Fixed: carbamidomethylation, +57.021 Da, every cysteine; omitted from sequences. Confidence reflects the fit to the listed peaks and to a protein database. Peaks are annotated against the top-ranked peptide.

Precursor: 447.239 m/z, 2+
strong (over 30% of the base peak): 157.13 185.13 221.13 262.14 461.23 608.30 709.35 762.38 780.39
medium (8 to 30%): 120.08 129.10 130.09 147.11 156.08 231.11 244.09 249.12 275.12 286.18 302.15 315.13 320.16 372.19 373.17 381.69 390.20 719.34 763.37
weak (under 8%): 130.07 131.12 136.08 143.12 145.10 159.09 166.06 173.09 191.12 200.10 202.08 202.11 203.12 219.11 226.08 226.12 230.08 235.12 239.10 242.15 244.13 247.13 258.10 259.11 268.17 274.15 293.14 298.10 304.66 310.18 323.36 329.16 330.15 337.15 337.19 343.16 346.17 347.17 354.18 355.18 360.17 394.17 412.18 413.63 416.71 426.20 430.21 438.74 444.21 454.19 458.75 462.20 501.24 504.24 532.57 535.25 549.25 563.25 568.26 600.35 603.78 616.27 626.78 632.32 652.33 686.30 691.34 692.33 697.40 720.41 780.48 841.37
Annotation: Imm-F at 120.08, y(1)-H2O at 129.10, y(1)-NH3 at 130.09, int(AT-CO) at 145.10, y(1) at 147.11, a(2) at 157.13, int(AT) at 173.09, b(2) at 185.13, int(FA-CO) at 191.12, int(AQ) at 200.10, int(FA) at 219.11, int(TF-CO) at 221.13, int(TF-H2O) at 231.11, int(QD) at 244.09, y(2)-H2O at 244.13, int(TF) at 249.12, y(2) at 262.14, b(3)-H2O at 268.17, b(3) at 286.18, int(ATF-H2O) at 302.15, y(5)++ at 304.66, int(AQD) at 315.13, int(ATF) at 320.16, y(6)-H2O++ at 346.17, int(FAQ) at 347.17, y(6)++ at 355.18, y(3)-H2O at 372.19, y(3)-NH3 at 373.17, y(7)-H2O++ at 381.69, y(3) at 390.20, y(4)-NH3 at 444.21, y(4) at 461.23, int(FAQD) at 462.20, y(5) at 608.30, y(6)-H2O at 691.34, y(6)-NH3 at 692.33, y(6) at 709.35, y(7)-H2O at 762.38, y(7)-NH3 at 763.37, y(7) at 780.39
Ranked matches:
* LATFAQDK - high
Chemical formula: C40H64N10O13
Monoisotopic mass: 892.4654 Da
Share of listed intensity explained: 78%
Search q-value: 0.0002
Source protein: Dynactin subunit 1 (LOC113492373, A0A7E5VBP3)
Position in protein: 919-926
Residues whose order the peaks leave open: none

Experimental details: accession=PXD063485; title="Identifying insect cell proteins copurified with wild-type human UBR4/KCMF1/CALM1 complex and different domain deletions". Taxon: Trichoplusia ni. Sample details: strain: High Five cells; material: purified recombinant human UBR4/KCMF1/CALM1 complex with copurified insect proteins; extract: HisTrap affinity and size-exclusion purification. The digest was prepared with trypsin. Acquired on Orbitrap Exploris 480 with HCD.